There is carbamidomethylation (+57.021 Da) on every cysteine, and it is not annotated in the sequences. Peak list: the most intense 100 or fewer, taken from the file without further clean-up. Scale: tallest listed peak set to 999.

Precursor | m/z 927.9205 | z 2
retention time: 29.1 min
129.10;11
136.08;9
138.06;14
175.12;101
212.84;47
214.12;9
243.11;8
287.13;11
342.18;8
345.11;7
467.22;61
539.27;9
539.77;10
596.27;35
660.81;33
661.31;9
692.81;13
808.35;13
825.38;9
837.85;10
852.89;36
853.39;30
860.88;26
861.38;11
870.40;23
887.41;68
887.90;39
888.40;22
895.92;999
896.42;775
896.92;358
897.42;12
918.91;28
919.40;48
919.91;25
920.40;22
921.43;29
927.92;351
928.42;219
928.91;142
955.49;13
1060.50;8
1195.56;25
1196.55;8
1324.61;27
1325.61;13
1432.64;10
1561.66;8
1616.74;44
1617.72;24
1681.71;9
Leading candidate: VNQENERLM[+15.9949]EEYER (very likely)
Chemical formula: C75H119N23O30S
Monoisotopic mass: 1853.8214 Da
Error: +2.7 ppm
Share of listed intensity explained: 87%
Bond coverage: 7 of 13
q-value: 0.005
Species: Dreissena polymorpha
Observed mass: 1853.826 Da
Residues the ladder does not order: V1-N2, N5-R7, L8-E10, Y12-E13
Explained peaks:
895.92	p-CH4SO++
896.42	p-CH4SO++ isotope
896.92	p-CH4SO++ 2nd isotope
927.92	p++
928.42	p++ isotope
928.91	p++ 2nd isotope
175.12	y1+
467.22	y3+
919.40	p-NH3++
596.27	y4+
660.81	y10-CH4SO++
921.43	y7-CH4SO+
918.91	p-H2O++
1324.61	b11-CH4SO+
919.91	p-NH3++ isotope
1195.56	b10-CH4SO+
870.40	b7+
808.35	y6-CH4SO+
692.81	y10++
1325.61	b11-CH4SO+ isotope
897.42	p-CH4SO++ 3rd isotope
287.13	y2-NH3+
661.31	y10-CH4SO++ isotope
136.08	imm. Y
214.12	b2+
342.18	b3+

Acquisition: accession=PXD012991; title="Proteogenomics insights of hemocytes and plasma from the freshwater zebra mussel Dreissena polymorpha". This one is from Dreissena polymorpha. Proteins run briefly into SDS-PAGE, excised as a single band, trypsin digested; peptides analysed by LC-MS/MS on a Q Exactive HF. Digestion enzyme: trypsin.